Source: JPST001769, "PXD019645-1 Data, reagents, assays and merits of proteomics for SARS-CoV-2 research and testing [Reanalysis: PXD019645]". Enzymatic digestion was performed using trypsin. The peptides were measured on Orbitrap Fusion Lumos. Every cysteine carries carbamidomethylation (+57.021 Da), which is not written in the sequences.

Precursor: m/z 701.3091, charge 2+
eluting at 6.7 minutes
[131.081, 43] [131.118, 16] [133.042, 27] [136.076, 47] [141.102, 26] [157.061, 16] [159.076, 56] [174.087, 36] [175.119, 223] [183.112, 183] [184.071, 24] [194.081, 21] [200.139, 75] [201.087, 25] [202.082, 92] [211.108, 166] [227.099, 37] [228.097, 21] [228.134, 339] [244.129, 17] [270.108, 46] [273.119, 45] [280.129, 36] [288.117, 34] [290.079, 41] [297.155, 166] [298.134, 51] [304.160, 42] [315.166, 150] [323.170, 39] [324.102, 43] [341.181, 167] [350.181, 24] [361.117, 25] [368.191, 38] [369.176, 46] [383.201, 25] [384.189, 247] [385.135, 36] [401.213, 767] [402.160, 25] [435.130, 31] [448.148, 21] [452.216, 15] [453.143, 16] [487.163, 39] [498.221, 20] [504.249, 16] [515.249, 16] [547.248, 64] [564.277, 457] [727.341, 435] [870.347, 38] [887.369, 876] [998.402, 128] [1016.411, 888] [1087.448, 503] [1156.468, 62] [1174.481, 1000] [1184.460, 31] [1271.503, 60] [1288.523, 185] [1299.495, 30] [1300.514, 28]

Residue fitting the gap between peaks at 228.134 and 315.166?
That is a gap of 87.032, so it matches serine (S) (residue mass 87.032).

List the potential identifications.
LNSAECYYPER
Confidence in the match: confident, 99%

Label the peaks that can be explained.
ion	m/z
internal-SA-CO	131.081
immonium C(cam)	133.042
immonium Y	136.076
internal-SA	159.076
internal-NS-CO	174.087
y1	175.119
internal-NS-H2O	184.071
a2	200.139
internal-AE	201.087
internal-NS	202.082
b2-NH3	211.108
b2	228.134
internal-SAE-H2O	270.108
internal-NSA	273.119
internal-SAE	288.117
internal-EC	290.079
b3-H2O	297.155
y2	304.160
b3	315.166
internal-CY	324.102
internal-AEC	361.117
b4-H2O	368.191
b4-NH3	369.176
y3-H2O	383.201
y3-NH3	384.189
y3	401.213
internal-NSAE	402.160
internal-ECY-H2O	435.130
internal-SAEC	448.148
internal-ECY	453.143
internal-CYY	487.163
b5-NH3	498.221
b5	515.249
y4-NH3	547.248
y4	564.277
y5	727.341
y6-NH3	870.347
y6	887.369
y7-H2O	998.402
y7	1016.411
y8	1087.448
y9-H2O	1156.468
y9	1174.481
y10-NH3	1271.503
y10	1288.523

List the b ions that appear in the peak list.
b2, b3 and b5.

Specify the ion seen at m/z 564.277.
The ion at m/z 564.277 is y4, corresponding to the last 4 residues (YPER), charge 1+.

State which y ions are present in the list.
y1, y2, y3, y4, y5, y6, y7, y8, y9 and y10.

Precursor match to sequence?
Taking 701.3088 as the calculated m/z, the error equals +0.4 ppm.